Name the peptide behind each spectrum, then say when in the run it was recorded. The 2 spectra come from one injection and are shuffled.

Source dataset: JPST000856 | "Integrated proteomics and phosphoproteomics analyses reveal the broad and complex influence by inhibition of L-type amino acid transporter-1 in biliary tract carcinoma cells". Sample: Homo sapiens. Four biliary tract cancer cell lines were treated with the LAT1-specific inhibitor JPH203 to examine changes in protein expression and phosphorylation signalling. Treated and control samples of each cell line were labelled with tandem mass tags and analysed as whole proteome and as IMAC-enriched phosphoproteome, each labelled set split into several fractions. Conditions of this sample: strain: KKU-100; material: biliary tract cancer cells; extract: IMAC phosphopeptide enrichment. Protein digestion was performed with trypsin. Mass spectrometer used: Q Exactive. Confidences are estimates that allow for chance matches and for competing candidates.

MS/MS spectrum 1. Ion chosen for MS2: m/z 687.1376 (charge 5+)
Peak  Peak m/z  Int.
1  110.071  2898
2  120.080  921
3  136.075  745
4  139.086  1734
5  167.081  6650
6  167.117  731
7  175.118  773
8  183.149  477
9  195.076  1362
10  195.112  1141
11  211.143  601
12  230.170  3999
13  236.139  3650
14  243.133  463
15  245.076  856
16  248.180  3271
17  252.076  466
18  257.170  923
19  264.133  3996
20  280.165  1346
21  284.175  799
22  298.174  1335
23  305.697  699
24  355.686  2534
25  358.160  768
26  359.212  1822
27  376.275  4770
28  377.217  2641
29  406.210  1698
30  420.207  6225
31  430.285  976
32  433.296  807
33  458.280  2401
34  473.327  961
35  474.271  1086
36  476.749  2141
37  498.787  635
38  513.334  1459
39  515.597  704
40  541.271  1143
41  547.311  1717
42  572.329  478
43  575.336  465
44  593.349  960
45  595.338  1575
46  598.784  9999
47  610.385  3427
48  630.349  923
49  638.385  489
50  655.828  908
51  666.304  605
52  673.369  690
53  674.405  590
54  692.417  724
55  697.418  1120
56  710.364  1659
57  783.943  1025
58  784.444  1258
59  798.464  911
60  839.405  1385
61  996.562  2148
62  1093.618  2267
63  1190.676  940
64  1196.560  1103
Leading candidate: [+229.1629]-EVHDELEDLPS[+79.9663]PPPPLS[+79.9663]PPPTTSPHK[+229.1629]
Confidence: 0.99
Peak assignments: 376.28 -> y1 | 513.33 -> y2 | 257.17 -> y2++ | 610.39 -> y3 | 305.70 -> y3++ | 697.42 -> y4 | 798.46 -> y5 | 996.56 -> y7 | 498.79 -> y7++ | 1093.62 -> y8 | 547.31 -> y8++ | 1190.68 -> y9 | 359.21 -> b1 | 458.28 -> b2 | 595.34 -> b3 | 298.17 -> b3++ | 710.36 -> b4 | 355.69 -> b4++ | 839.41 -> b5 | 420.21 -> b5++ | 476.75 -> b6++ | 541.27 -> b7++ | 1196.56 -> b8 | 598.78 -> b8++ | 630.35 -> y10-H3PO4++ | 783.94 -> y13-H3PO4++ | 430.29 -> a2 | 167.12 -> int PP-CO | 183.15 -> int LP-CO | 195.11 -> int PP | 211.14 -> int LP | 243.13 -> int EL | 245.08 -> int DE | 358.16 -> int DEL | 110.07 -> immonium H | 230.17 -> tag ion | 784.44 -> y13-H3PO4++ isotope
RT (min): 72.1

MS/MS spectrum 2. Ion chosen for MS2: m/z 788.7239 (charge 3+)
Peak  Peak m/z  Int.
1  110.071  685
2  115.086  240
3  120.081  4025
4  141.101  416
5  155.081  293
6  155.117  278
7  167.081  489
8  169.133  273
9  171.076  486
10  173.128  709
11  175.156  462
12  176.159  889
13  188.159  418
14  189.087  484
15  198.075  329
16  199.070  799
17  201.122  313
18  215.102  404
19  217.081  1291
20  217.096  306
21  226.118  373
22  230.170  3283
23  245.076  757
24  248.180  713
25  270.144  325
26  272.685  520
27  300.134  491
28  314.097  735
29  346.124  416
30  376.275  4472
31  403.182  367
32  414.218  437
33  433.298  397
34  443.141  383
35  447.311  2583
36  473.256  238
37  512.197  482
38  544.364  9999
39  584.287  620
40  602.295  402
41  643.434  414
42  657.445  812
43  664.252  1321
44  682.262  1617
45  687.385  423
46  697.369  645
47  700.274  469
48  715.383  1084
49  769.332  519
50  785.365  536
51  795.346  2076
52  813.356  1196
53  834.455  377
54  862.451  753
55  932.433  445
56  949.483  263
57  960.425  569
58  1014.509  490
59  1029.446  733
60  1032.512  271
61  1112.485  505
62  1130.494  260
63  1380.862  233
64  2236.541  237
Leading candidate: [+229.1629]-S[+79.9663]DSTLFSTVDTDEIPAK[+229.1629]
Confidence: 0.90
Also possible: [+229.1629]-SDS[+79.9663]TLFSTVDTDEIPAK[+229.1629], probability 0.10
Positional isomers that this scan does not fully resolve.
Peak assignments for the leading candidate: 376.28 -> y1 | 447.31 -> y2 | 544.36 -> y3 | 272.69 -> y3++ | 657.45 -> y4 | 512.20 -> b2 | 700.27 -> b4 | 813.36 -> b5 | 960.43 -> b6 | 414.22 -> b2-H3PO4 | 602.30 -> b4-H3PO4 | 682.26 -> b4-H2O | 715.38 -> b5-H3PO4 | 795.35 -> b5-H2O | 862.45 -> b6-H3PO4 | 949.48 -> b7-H3PO4 | 1029.45 -> b7-H2O | 1130.49 -> b8-H2O | 785.37 -> a5 | 932.43 -> a6 | 171.08 -> int ST-H2O | 173.13 -> int TV-CO | 189.09 -> int ST | 199.07 -> int DT-H2O | 201.12 -> int TV | 215.10 -> int VD | 217.08 -> int DT | 245.08 -> int DE | 346.12 -> int TDE | 403.18 -> int STVD | 120.08 -> immonium F | 230.17 -> tag ion
RT (min): 82.8